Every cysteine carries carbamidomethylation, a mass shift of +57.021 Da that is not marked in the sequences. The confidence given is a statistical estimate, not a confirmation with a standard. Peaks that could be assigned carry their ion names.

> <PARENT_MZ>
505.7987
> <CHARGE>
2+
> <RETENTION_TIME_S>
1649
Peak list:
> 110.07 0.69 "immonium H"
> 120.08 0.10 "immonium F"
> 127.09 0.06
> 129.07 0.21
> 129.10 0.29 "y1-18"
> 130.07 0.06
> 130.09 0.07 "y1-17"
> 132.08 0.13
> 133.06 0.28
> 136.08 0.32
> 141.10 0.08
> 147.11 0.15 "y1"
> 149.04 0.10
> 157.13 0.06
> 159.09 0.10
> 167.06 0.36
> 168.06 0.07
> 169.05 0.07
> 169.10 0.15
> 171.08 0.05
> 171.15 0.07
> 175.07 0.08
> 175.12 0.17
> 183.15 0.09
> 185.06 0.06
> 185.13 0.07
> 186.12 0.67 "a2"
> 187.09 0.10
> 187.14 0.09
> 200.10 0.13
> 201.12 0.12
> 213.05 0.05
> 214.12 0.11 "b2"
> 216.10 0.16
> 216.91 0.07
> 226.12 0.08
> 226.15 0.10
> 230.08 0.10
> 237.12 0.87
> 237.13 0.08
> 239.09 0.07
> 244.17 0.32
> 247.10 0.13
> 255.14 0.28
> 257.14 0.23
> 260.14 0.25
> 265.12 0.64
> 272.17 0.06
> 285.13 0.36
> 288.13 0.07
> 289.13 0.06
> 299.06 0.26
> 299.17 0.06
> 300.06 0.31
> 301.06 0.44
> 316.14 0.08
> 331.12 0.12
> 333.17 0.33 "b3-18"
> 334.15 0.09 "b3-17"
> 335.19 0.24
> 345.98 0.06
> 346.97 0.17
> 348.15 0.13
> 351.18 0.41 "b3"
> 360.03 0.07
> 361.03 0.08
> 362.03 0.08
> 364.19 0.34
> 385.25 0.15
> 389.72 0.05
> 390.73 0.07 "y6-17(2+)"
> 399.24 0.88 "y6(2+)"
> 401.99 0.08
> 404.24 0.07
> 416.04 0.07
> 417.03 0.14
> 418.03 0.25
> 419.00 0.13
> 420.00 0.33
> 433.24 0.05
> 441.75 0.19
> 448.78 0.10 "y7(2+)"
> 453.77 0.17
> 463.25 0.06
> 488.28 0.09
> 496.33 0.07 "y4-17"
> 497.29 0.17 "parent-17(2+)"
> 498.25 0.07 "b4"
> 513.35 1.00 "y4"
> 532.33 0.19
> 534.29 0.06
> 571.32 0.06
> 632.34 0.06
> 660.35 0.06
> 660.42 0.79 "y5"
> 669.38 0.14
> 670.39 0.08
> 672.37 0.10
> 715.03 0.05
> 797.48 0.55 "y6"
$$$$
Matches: {"NVHFPLRK": "99%"}
Elemental formula: C47H75N15O10; Mass error: +0.7 ppm; Bond coverage: 5 of 7; Protein match: Ribosomal protein l35 (A0A0F7SJZ7); Position in protein: 115-122; Precursor neutral mass: 1009.583 Da

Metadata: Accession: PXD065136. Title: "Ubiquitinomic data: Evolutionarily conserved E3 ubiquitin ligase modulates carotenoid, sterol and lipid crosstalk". The sample derives from Phaffia rhodozyma. Experimental condition: strain: CBS 6938; material: cells; time: 12 h culture; extract: K-ε-GG ubiquitin remnant peptide enrichment. Digest: trypsin. The fragmentation method was HCD, and the measurements were made on Q Exactive HF-X.